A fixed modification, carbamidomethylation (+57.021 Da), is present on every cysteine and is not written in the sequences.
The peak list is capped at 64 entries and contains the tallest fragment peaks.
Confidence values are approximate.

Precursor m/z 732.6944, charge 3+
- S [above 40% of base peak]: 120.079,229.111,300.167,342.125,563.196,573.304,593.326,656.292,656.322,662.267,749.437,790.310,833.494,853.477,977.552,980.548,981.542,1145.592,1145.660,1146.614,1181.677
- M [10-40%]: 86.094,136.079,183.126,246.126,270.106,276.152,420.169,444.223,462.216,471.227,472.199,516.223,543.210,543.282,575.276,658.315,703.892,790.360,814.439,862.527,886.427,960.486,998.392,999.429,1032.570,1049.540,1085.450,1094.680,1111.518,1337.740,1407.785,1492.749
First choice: CIECVQPQSLQFIIDAFK
Estimated confidence: fairly confident
Formula: C98H154N24O29S2
Mass error: -6.4 ppm
Matched intensity: 31%
Backbone bonds with an ion: 7 of 17
Observed mass: 2195.061 Da
Stretches of unproven order: C1-C4, P7-Q8, S9-L10, F12-I13, I14-K18
What each peak is: 86.094: L/I immonium, 120.079: F immonium, 246.126: a2, 563.196: b4, 593.326: y5, 662.267: b5, 703.892: y12++, 790.310: b6, 853.477: y7, 981.542: y8, 998.392: b8-NH3, 1085.450: b9-NH3, 1181.677: y10

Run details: The sample originates from Homo sapiens. Conditions of this sample: strain: 585A1 induced pluripotent stem cell line; material: cells. Proteins were proteolysed with trypsin. What were the spectra measured on? TripleTOF 5600.